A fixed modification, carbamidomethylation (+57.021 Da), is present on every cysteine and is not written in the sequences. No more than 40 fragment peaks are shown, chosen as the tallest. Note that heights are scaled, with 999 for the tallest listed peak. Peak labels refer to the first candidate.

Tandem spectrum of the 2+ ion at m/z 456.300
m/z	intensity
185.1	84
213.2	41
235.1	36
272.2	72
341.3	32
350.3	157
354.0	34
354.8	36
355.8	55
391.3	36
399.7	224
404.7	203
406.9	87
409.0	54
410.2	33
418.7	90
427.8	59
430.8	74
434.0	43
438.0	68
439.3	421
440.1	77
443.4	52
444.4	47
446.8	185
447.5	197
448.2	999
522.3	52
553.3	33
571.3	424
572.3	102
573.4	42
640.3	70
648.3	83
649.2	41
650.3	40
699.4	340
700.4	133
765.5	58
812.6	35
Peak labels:
m/z 185.1: a2
m/z 213.2: b2
m/z 350.3: y6++
m/z 406.9: y7++
m/z 447.5: prec-H2O++
m/z 448.2: prec-NH3++
m/z 553.3: y5-H2O
m/z 571.3: y5
m/z 572.3: y5 isotope
m/z 699.4: y6
m/z 700.4: y6 isotope
m/z 765.5: b7
m/z 812.6: y7
Rank 1: VLKPLVDK (confidence 99%)
Modifications: none; Chemical formula: C43H78N10O11; Monoisotopic mass: 910.5852 Da; Bond coverage: 4 of 7

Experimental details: Sampled organism(s): Ceratopteris richardii. Conditions of this sample: run type: fraction series; material: frond extract; extract: native extract, size exclusion chromatography. The digesting enzyme was trypsin. Instrument for these spectra: Orbitrap Fusion. Fragment masses are of low resolution, good to about 0.5 m/z.